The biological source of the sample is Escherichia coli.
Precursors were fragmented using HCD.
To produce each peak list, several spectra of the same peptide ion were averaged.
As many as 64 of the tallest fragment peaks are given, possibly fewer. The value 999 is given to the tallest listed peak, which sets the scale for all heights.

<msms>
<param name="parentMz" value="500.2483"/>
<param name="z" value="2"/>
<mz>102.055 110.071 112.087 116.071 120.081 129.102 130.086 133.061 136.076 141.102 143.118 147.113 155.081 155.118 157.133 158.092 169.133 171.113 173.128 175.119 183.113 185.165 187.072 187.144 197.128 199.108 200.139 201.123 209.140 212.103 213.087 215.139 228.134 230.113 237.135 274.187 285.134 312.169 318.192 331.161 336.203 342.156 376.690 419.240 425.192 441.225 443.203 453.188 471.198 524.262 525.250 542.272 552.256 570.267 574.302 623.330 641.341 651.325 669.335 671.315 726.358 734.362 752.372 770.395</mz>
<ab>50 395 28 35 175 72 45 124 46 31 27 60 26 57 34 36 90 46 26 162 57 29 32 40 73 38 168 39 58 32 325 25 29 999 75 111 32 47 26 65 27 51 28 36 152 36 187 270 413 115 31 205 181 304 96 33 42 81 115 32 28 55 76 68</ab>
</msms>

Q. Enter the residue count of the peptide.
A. Its length is 9 residues.

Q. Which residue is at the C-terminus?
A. Asparagine [N].

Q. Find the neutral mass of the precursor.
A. The m/z less the proton mass (1.00728), all multiplied by 2, is 998.482 Da.

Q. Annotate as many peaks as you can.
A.
  230.113 y2
  471.198 b4
  110.071 imm(H)
  213.087 y2-NH3
  570.267 b5
  453.188 b4-H2O
  542.272 a5
  443.203 a4
  552.256 b5-H2O
  120.081 imm(F)
  133.061 y1
  669.335 b6
  651.325 b6-H2O
  752.372 b7-H2O
  237.135 internal HV
  331.161 y3
  209.140 internal HV-CO
  183.113 internal VT-H2O
  342.156 internal GFH
  102.055 a1
  171.113 internal TP-CO
  641.341 a6
  201.123 internal VT
  199.108 internal TP
  441.225 internal GFHV
  285.134 internal FH
  212.103 y2-H2O
  187.072 b2
  376.690 b7-H2O 2+
  336.203 internal HVV
  173.128 internal VT-CO

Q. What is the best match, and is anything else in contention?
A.
1. EGFHVVTPN | very high